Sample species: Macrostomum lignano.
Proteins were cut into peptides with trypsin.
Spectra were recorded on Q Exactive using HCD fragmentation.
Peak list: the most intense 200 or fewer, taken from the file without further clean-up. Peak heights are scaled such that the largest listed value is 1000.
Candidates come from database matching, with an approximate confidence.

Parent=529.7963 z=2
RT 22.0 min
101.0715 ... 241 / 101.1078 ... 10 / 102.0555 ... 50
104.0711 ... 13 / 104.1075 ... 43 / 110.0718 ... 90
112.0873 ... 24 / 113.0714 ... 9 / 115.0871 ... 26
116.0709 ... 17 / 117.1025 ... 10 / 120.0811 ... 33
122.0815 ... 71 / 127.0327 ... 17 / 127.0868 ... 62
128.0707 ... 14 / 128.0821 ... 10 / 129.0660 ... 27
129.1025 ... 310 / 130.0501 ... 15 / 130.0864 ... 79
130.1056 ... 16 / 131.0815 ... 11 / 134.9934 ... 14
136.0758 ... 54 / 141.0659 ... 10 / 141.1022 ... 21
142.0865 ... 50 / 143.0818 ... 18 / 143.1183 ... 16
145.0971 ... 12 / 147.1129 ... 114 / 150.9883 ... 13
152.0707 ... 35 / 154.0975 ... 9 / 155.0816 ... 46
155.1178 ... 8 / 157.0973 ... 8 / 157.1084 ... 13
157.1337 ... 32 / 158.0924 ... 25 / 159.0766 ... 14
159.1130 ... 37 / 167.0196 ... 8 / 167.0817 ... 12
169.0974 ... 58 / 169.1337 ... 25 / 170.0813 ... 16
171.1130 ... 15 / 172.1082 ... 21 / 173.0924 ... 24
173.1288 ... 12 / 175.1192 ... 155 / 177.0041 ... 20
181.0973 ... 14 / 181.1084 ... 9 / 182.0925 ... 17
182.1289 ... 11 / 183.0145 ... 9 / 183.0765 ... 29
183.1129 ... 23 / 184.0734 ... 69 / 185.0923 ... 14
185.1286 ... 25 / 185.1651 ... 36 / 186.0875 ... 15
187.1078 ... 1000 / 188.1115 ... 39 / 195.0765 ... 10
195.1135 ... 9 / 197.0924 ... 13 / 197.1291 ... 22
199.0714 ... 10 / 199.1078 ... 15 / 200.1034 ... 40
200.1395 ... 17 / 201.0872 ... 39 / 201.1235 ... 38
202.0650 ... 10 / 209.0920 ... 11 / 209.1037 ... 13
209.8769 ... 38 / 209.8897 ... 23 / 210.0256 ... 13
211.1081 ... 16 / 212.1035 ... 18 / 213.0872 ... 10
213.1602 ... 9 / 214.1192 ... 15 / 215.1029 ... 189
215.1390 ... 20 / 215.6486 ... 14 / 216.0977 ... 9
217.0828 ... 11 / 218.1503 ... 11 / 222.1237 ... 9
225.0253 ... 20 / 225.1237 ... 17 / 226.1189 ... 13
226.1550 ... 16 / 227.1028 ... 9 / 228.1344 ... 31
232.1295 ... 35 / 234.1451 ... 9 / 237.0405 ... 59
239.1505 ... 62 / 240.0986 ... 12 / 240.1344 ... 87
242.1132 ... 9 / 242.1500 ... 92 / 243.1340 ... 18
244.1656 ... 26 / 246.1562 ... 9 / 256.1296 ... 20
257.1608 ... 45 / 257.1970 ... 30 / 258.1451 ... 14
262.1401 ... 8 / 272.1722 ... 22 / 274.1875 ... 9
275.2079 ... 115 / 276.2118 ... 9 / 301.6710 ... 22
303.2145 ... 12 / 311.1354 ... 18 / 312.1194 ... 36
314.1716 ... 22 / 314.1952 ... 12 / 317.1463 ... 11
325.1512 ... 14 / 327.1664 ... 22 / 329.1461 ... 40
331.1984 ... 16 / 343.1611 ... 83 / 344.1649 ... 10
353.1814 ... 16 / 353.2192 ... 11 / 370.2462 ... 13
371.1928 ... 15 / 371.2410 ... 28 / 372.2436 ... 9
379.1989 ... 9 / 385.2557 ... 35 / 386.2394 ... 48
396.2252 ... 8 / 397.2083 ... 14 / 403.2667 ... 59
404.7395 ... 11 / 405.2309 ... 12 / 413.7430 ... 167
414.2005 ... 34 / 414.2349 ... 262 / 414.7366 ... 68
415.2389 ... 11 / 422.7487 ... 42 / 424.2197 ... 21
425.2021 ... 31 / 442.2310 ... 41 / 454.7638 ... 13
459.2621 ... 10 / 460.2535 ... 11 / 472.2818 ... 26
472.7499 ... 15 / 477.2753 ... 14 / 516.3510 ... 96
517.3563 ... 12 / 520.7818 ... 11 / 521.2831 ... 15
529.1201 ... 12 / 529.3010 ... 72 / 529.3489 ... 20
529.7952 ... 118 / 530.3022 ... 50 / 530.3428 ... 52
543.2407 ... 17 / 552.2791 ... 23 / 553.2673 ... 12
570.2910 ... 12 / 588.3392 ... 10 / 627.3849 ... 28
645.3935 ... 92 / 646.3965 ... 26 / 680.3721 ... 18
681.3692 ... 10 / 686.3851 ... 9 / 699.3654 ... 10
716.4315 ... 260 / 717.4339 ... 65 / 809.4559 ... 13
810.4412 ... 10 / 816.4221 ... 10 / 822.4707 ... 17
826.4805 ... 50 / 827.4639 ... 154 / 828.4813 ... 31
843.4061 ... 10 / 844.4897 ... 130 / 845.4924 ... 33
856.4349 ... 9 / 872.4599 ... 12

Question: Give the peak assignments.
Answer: 147.1129 -> y(1) | 275.2079 -> y(2) | 403.2667 -> y(3) | 516.3510 -> y(4) | 645.3935 -> y(5) | 716.4315 -> y(6) | 844.4897 -> y(7) | 422.7487 -> y(7)++ | 472.2818 -> y(8)++ | 215.1029 -> b(2) | 343.1611 -> b(3) | 414.2005 -> b(4) | 543.2407 -> b(5) | 129.1025 -> y(1)-H2O | 130.0864 -> y(1)-NH3 | 257.1970 -> y(2)-H2O | 385.2557 -> y(3)-H2O | 386.2394 -> y(3)-NH3 | 627.3849 -> y(5)-H2O | 314.1952 -> y(5)-H2O++ | 826.4805 -> y(7)-H2O | 827.4639 -> y(7)-NH3 | 413.7430 -> y(7)-H2O++ | 414.2349 -> y(7)-NH3++ | 197.0924 -> b(2)-H2O | 325.1512 -> b(3)-H2O | 187.1078 -> a(2) | 521.2831 -> prec-NH3++ | 529.7952 -> prec++ | 172.1082 -> QA-CO internal | 173.0924 -> AE-CO internal | 183.0765 -> AE-H2O internal | 200.1034 -> QA internal | 200.1395 -> VQ-CO internal | 201.0872 -> AE internal | 215.1390 -> EL-CO internal | 225.1237 -> EL-H2O internal | 228.1344 -> VQ internal | 242.1500 -> LQ internal | 243.1340 -> EL internal | 257.1608 -> QK internal | 311.1354 -> QAE-H2O internal | 314.1716 -> AEL internal | 329.1461 -> QAE internal | 353.1814 -> ELQ-H2O internal | 370.2462 -> LQK internal | 371.1928 -> ELQ internal | 442.2310 -> QAEL internal | 101.0715 -> imm Q | 101.1078 -> imm K | 102.0555 -> imm E | 130.1056 -> y(1)-H2O M+1 | 188.1115 -> a(2) M+1 | 276.2118 -> y(2) M+1 | 344.1649 -> b(3) M+1 | 414.7366 -> y(7)-NH3++ M+1 | 415.2389 -> y(7)-NH3++ M+2 | 517.3563 -> y(4) M+1 | 646.3965 -> y(5) M+1 | 717.4339 -> y(6) M+1 | 845.4924 -> y(7) M+1

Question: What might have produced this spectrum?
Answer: DVQAELQKK - almost certain